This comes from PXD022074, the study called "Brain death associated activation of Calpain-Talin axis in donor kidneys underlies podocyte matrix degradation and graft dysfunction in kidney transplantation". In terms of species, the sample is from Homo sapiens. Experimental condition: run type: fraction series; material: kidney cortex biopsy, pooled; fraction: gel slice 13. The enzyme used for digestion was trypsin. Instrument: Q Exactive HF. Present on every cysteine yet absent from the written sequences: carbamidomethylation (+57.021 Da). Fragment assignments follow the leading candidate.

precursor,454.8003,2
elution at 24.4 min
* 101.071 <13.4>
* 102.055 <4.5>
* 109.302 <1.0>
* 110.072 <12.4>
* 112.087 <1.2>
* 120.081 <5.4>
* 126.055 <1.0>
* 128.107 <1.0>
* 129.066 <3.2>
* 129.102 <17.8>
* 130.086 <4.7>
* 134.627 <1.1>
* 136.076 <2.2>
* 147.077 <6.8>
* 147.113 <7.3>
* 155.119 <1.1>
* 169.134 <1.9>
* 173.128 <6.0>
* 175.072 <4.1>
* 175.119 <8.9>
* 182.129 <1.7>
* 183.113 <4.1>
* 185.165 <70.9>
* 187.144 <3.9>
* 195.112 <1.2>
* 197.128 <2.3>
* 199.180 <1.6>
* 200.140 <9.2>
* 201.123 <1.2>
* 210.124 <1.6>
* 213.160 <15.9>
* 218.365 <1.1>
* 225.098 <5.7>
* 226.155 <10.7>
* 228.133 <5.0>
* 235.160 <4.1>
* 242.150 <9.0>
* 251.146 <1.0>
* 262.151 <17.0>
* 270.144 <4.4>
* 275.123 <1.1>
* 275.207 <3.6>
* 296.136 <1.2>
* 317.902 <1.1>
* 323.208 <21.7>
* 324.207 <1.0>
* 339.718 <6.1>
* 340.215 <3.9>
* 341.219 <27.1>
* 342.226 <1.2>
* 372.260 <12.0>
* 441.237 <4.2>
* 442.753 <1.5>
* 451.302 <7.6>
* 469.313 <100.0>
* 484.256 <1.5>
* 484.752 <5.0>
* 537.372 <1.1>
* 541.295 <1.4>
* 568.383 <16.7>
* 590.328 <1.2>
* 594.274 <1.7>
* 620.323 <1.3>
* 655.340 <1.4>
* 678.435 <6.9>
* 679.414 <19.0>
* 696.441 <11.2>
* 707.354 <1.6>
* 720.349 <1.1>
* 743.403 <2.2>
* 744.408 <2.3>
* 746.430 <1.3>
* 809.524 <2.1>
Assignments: 147.113 -> y(1), 275.207 -> y(2), 372.260 -> y(3), 469.313 -> y(4), 235.160 -> y(4)²⁺, 568.383 -> y(5), 696.441 -> y(6), 809.524 -> y(7), 213.160 -> b(2), 341.219 -> b(3), 129.102 -> y(1)-H2O, 130.086 -> y(1)-NH3, 451.302 -> y(4)-H2O, 679.414 -> y(6)-NH3, 323.208 -> b(3)-H2O, 185.165 -> a(2), 169.134 -> internal VP-CO, 195.112 -> internal PP, 197.128 -> internal VP, 200.140 -> internal QV-CO, 226.155 -> internal PK, 228.133 -> internal QV, 242.150 -> internal IQ, 101.071 -> imm Q
Leading candidate: VIQVPPKK (99%)
Mods: none; Theoretical neutral mass: 907.5855 Da; Cleavages seen: 7 of 7; Stretches of unproven order: none